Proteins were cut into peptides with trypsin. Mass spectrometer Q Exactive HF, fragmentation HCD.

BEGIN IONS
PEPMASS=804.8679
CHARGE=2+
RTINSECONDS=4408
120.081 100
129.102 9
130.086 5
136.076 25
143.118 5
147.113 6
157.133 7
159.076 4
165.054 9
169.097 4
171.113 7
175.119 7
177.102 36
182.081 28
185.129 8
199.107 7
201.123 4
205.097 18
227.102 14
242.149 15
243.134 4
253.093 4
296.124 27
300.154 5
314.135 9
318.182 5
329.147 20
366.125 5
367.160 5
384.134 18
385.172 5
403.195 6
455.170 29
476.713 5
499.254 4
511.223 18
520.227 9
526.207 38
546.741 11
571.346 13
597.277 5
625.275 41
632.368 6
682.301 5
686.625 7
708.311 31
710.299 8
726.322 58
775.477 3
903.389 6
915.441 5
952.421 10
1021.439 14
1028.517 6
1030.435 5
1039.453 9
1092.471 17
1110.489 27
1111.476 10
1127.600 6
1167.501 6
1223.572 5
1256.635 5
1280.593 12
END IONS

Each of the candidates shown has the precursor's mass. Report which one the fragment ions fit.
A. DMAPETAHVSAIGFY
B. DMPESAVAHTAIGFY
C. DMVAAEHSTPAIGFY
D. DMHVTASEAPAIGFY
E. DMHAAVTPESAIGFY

E (DMHAAVTPESAIGFY). How many b and y ions does each candidate match? 10 for A, 8 for B, 8 for C, 9 for D and 15 for E.

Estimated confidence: 0.99
Fragment ions:
120.081	imm. F
136.076	imm. Y
143.118	int. AV-CO
157.133	int. AI-CO
159.076	int. SA
171.113	int. AV
177.102	int. GF-CO
182.081	y1
185.129	int. AI
199.107	int. TP
201.123	int. VT
205.097	int. GF
227.102	int. PE
242.149	int. AAV
296.124	int. PES-H2O
314.135	int. PES
318.182	int. IGF
329.147	y2
366.125	b3-H2O
384.134	b3
385.172	int. PESA
455.170	b4
476.713	b9++
499.254	y4
511.223	b10-H2O++
520.227	b10++
526.207	b5
546.741	b11-H2O++
597.277	a6
625.275	b6
708.311	b7-H2O
726.322	b7
952.421	b9
1021.439	b10-H2O
1039.453	b10
1092.471	b11-H2O
1110.489	b11
1223.572	b12
1280.593	b13